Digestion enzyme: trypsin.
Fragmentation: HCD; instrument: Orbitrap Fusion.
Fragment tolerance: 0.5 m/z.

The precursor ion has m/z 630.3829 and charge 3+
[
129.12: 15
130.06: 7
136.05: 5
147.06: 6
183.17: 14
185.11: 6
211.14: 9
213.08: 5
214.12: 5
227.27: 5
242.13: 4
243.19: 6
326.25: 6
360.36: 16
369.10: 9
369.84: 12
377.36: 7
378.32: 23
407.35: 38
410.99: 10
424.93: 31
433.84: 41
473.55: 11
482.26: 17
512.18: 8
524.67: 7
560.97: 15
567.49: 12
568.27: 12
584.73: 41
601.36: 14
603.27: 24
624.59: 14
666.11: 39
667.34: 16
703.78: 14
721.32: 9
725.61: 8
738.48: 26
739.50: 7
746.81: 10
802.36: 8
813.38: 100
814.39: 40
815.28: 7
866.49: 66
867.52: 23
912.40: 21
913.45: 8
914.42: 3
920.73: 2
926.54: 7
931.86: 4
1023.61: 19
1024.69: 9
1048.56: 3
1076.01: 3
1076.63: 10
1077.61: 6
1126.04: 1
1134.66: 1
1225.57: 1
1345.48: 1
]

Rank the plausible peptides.
QLRLINQPLPDLKNVK (0.98)

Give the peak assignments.
147.06: y1 +K, 360.36: y3 +NV, 601.36: y5 +LK, 813.38: y7 +PD, 407.35: y7^2, 926.54: y8 +L, 1023.61: y9 +P, 512.18: y9^2, 746.81: y13^2, 242.13: b2 +QL, 738.48: b6, 369.84: b6^2, 866.49: b7 +Q, 433.84: b7^2, 482.26: b8^2 +P, 1076.63: b9 +L, 129.12: y1-H2O, 567.49: y10-H2O^2, 424.93: b7-H2O^2, 473.55: b8-H2O^2, 214.12: a2, 739.50: b6 13C, 814.39: y7 13C, 867.52: b7 13C, 1024.69: y9 13C, 1077.61: b9 13C

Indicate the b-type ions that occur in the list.
b2, b6, b7, b8 and b9.

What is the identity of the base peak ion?
The m/z 813.38 peak is y7, meaning the last 7 residues (PDLKNVK), charge 1+.

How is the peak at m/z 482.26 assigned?
m/z 482.26: b8^2, the first 8 residues (QLRLINQP), charge 2+.